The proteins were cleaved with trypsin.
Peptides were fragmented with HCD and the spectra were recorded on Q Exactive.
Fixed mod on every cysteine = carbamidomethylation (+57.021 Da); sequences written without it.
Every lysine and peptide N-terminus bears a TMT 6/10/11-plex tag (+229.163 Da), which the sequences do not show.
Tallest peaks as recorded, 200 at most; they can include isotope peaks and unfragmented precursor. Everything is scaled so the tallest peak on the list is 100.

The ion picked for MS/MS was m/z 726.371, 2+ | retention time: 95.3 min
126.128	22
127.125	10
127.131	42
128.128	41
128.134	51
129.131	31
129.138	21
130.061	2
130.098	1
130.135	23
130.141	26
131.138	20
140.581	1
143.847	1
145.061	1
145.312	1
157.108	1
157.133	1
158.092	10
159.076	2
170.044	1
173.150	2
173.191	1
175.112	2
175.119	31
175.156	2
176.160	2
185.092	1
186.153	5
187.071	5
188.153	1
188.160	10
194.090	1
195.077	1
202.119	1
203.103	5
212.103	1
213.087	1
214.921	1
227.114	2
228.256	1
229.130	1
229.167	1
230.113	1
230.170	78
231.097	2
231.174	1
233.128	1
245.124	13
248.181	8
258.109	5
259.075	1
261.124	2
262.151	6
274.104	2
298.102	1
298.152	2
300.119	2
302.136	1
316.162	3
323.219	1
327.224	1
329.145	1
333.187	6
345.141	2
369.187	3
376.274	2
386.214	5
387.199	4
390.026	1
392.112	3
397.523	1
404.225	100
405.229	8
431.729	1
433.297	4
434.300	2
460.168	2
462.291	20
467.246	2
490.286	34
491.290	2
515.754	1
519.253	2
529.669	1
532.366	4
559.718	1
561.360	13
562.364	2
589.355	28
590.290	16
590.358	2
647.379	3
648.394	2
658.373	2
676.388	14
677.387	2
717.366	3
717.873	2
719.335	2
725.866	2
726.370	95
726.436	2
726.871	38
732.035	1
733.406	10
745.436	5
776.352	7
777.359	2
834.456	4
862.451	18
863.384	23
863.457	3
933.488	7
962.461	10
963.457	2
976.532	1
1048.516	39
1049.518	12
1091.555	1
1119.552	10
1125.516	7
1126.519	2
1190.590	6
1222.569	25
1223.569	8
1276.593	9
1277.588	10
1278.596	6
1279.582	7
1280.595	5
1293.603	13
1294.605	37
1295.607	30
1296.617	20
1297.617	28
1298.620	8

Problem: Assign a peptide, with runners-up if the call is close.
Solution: PYVSGEADAASR (99%)

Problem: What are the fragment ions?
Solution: y4 404.225, p++ 726.370, whole tag 230.170, reporter 128.134, reporter 127.131, reporter 128.128, b8 1048.516, p++ iso1 726.871, b2 490.286, reporter 129.131, y1 175.119, b3 589.355, reporter 130.141, reporter 130.135, y9 863.384, reporter 126.128, reporter 129.138, a2 462.291, reporter 131.138, b6 862.451, y6 590.290, b4 676.388, y2-NH3 245.124, a3 561.360, b8 iso1 1049.518, reporter 127.125, y10 962.461, y1-NH3 158.092, b9 1119.552, b5 733.406, y4 iso1 405.229, y11 1125.516, y8 776.352, b7 933.488, b10 1190.590, y3 333.187, y2 262.151, internal GEA 258.109, internal GE 187.071, y4-H2O 386.214, a6 834.456, y4-NH3 387.199, y3-NH3 316.162, b6 iso1 863.457, p-H2O++ 717.366, internal SGE 274.104, b4-H2O 658.373, p-H2O++ iso1 717.873, b3 iso1 590.358, a4 648.394, y11 iso1 1126.519, y5 519.253, a3 iso1 562.364, b2 iso1 491.290, y8 iso1 777.359, b4 iso1 677.387, y7 719.335, internal AS 159.076, internal SGEA 345.141, y10 iso1 963.457, a9 1091.555, internal ADAA 329.145, b1 327.224, y1-H2O 157.108, internal SG 145.061, whole tag iso1 231.174, internal AAS-H2O 212.103, internal AAS 230.113

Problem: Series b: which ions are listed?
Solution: b1, b2, b3, b4, b5, b6, b7, b8, b9 and b10.

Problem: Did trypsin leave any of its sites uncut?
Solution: There are none.